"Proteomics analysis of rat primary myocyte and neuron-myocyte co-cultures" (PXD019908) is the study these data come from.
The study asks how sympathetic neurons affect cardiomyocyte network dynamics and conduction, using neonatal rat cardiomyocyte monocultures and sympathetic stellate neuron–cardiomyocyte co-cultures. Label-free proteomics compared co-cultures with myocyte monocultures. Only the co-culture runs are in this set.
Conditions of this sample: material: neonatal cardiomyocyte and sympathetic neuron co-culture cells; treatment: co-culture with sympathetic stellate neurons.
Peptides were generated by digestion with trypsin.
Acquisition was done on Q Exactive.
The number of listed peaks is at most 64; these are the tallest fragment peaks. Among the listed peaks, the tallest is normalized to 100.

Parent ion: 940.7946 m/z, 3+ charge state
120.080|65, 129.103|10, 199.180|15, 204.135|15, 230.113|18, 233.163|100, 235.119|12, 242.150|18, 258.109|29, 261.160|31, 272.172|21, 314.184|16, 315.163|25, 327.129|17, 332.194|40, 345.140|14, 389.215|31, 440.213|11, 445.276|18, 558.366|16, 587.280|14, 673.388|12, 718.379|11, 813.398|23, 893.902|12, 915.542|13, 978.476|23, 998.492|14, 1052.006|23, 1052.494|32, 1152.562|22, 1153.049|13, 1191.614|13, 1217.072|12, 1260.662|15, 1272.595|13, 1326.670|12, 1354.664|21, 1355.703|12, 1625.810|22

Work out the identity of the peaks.
- a2, 233.163
- immonium F, 120.080
- y3, 332.194
- b2, 261.160
- b3, 389.215
- internal QE, 258.109
- y3-17, 315.163
- y14^2+, 813.398
- y17^2+, 978.476
- y18^2+, 1052.006
- y14, 1625.810
- y4, 445.276
- internal QE-28, 230.113
- internal IQ, 242.150
- internal QES-18, 327.129
- y3-18, 314.184
- y5, 558.366
- y2, 204.135
- y11, 1260.662
- b5-18, 587.280
- internal QES, 345.140
- y8, 915.542
- internal PH, 235.119
- y6, 673.388
- b6, 718.379
- y1-18, 129.103

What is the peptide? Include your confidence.
FIQESIFGLC[Carbamidomethyl]PHMTEDNKDLIQGK
Reliability: 99%

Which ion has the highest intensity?
m/z 233.163: a2, the first 2 residues (FI), charge 1+, minus CO.